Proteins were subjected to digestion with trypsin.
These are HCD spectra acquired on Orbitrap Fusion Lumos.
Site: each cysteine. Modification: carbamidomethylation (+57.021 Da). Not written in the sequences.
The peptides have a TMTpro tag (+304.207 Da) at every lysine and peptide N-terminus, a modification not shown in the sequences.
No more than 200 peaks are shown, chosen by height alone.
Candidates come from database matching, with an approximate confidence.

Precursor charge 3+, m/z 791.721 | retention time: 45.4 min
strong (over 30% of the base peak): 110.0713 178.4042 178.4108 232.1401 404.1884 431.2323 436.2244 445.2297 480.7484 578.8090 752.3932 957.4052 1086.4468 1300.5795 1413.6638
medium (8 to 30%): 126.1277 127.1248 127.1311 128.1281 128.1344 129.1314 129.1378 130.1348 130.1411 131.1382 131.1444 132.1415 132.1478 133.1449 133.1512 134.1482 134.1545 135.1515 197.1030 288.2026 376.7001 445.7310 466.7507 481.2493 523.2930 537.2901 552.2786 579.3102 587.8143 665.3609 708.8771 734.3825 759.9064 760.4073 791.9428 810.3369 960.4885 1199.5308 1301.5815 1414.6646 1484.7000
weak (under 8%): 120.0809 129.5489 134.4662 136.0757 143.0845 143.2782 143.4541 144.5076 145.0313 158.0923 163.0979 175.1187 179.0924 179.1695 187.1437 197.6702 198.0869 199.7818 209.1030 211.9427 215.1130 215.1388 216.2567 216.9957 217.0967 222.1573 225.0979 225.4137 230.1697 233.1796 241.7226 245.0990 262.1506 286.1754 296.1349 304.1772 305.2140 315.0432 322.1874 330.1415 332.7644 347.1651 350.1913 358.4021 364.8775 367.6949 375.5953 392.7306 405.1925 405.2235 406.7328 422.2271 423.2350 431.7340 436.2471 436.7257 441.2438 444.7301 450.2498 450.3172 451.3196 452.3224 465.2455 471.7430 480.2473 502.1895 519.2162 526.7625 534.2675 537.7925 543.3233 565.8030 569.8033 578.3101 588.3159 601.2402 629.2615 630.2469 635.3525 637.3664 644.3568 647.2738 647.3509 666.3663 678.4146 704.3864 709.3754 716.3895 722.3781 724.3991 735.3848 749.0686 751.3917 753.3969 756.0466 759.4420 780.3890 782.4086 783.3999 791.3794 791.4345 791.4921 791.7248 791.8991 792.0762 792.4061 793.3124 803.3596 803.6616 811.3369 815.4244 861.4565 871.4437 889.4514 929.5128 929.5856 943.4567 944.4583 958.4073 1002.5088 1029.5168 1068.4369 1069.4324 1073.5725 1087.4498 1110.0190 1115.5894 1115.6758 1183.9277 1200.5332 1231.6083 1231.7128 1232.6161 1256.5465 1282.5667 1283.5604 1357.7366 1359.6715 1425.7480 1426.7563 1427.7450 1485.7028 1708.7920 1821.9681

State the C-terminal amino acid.
Residue: arginine (R).

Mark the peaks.
175.1187: y(1); 232.1401: y(2); 347.1651: y(3); 404.1884: y(4); 519.2162: y(5); 647.2738: y(6); 810.3369: y(7); 957.4052: y(8); 1086.4468: y(9); 1199.5308: y(10); 1300.5795: y(11); 1413.6638: y(12); 1484.7000: y(13); 1708.7920: y(15); 465.2455: b(1); 552.2786: b(2); 665.3609: b(3); 752.3932: b(4); 889.4514: b(5); 445.2297: b(5)++; 960.4885: b(6); 480.7484: b(6)++; 1073.5725: b(7); 537.2901: b(7)++; 587.8143: b(8)++; 644.3568: b(9)++; 708.8771: b(10)++; 782.4086: b(11)++; 158.0923: y(1)-NH3; 215.1130: y(2)-NH3; 330.1415: y(3)-NH3; 502.1895: y(5)-NH3; 629.2615: y(6)-H2O; 630.2469: y(6)-NH3; 1068.4369: y(9)-H2O; 1282.5667: y(11)-H2O; 534.2675: b(2)-H2O; 647.3509: b(3)-H2O; 734.3825: b(4)-H2O; 871.4437: b(5)-H2O; 436.2244: b(5)-H2O++; 471.7430: b(6)-H2O++; 578.8090: b(8)-H2O++; 635.3525: b(9)-H2O++; 637.3664: a(3); 724.3991: a(4); 861.4565: a(5); 791.7248: precursor+++; 187.1437: int(IT-CO); 197.1030: int(SH-CO); 209.1030: int(HA); 215.1388: int(IT); 225.0979: int(SH); 286.1754: int(AIT); 296.1349: int(SHA); 322.1874: int(HAI); 423.2350: int(HAIT); 110.0713: immonium H; 120.0809: immonium F; 136.0757: immonium Y; 305.2140: tag ion; 126.1277: tag reporter; 127.1248: tag reporter; 127.1311: tag reporter; 128.1281: tag reporter; 128.1344: tag reporter; 129.1314: tag reporter; 129.1378: tag reporter; 130.1348: tag reporter; 130.1411: tag reporter; 131.1382: tag reporter; 131.1444: tag reporter; 132.1415: tag reporter; 132.1478: tag reporter; 133.1449: tag reporter; 133.1512: tag reporter; 134.1482: tag reporter; 134.1545: tag reporter; 135.1515: tag reporter; 405.1925: y(4) 13C; 436.7257: b(5)-H2O++ 13C; 445.7310: b(5)++ 13C; 481.2493: b(6)++ 13C; 537.7925: b(7)++ 13C; 579.3102: b(8)-H2O++ 13C; 588.3159: b(8)++ 13C; 666.3663: b(3) 13C; 709.3754: b(10)++ 13C; 735.3848: b(4)-H2O 13C; 753.3969: b(4) 13C; 811.3369: y(7) 13C; 958.4073: y(8) 13C; 1069.4324: y(9)-H2O 13C; 1087.4498: y(9) 13C; 1200.5332: y(10) 13C; 1283.5604: y(11)-H2O 13C; 1301.5815: y(11) 13C; 1414.6646: y(12) 13C; 1485.7028: y(13) 13C

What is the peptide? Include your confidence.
{"CSLSHAITLEFYQDGN(deam)GR": "firm, 99%"}